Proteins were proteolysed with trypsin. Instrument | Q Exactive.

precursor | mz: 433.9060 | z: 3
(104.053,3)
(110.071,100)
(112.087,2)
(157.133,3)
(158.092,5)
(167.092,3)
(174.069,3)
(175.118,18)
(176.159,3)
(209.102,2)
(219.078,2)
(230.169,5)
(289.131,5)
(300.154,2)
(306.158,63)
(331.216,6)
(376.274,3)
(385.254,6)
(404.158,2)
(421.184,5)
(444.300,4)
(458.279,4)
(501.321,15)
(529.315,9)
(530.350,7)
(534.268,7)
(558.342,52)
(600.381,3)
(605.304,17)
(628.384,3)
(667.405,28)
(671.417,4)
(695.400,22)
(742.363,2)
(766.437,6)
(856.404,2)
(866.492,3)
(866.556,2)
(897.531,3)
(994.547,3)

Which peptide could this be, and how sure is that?
[+229.1629]-TLGGHAIDMR (confidence 99%)

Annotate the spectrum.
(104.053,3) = Imm-M
(110.071,100) = Imm-H
(112.087,2) = Imm-R-NH3
(157.133,3) = ?
(158.092,5) = y1-NH3
(167.092,3) = ?
(174.069,3) = ?
(175.118,18) = y1
(176.159,3) = ?
(209.102,2) = int(HA)
(219.078,2) = ?
(230.169,5) = tag ion
(289.131,5) = y2-NH3
(300.154,2) = int(AID)
(306.158,63) = y2
(331.216,6) = b1
(376.274,3) = ?
(385.254,6) = ?
(404.158,2) = y3-NH3
(421.184,5) = y3
(444.300,4) = b2
(458.279,4) = ?
(501.321,15) = b3
(529.315,9) = ?
(530.350,7) = a4
(534.268,7) = y4
(558.342,52) = b4
(600.381,3) = ?
(605.304,17) = y5
(628.384,3) = ?
(667.405,28) = a5
(671.417,4) = ?
(695.400,22) = b5
(742.363,2) = y6
(766.437,6) = b6
(856.404,2) = y8
(866.492,3) = ?
(866.556,2) = ?
(897.531,3) = ?
(994.547,3) = b8

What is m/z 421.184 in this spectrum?
You are looking at y3 at m/z 421.184, which corresponds to the last 3 residues (DMR), charge 1+.

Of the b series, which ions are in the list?
b1, b2, b3, b4, b5, b6 and b8.

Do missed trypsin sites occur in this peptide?
There are none.